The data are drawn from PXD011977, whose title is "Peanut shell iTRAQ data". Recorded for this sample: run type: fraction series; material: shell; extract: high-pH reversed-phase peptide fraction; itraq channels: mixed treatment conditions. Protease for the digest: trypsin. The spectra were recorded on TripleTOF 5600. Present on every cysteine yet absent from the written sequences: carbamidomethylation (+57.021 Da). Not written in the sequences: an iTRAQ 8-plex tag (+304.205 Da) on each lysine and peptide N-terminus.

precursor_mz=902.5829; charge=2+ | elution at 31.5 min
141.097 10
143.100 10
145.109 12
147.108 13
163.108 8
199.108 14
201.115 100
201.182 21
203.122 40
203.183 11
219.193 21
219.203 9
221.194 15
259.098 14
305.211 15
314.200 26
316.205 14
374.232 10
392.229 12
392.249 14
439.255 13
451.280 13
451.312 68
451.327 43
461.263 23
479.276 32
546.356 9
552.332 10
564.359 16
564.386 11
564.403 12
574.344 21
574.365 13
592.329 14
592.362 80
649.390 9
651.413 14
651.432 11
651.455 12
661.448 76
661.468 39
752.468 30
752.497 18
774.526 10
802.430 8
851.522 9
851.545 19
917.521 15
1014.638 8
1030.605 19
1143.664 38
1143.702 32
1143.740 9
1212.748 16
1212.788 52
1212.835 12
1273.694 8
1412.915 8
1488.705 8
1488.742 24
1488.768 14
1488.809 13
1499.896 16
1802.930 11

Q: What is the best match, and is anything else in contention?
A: SSIPVEIIPIK
Probability: 99%
Close rivals: none

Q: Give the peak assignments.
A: 451.312 (y1), 564.403 (y2), 661.448 (y3), 774.526 (y4), 1212.788 (y8), 1412.915 (y10), 392.249 (b1), 479.276 (b2), 592.362 (b3), 917.521 (b6), 1030.605 (b7), 1143.702 (b8), 461.263 (b2-H2O), 574.344 (b3-H2O), 451.280 (a2), 564.359 (a3), 439.255 (int IPVE), 649.390 (int PVEIIP), 305.211 (whole tag)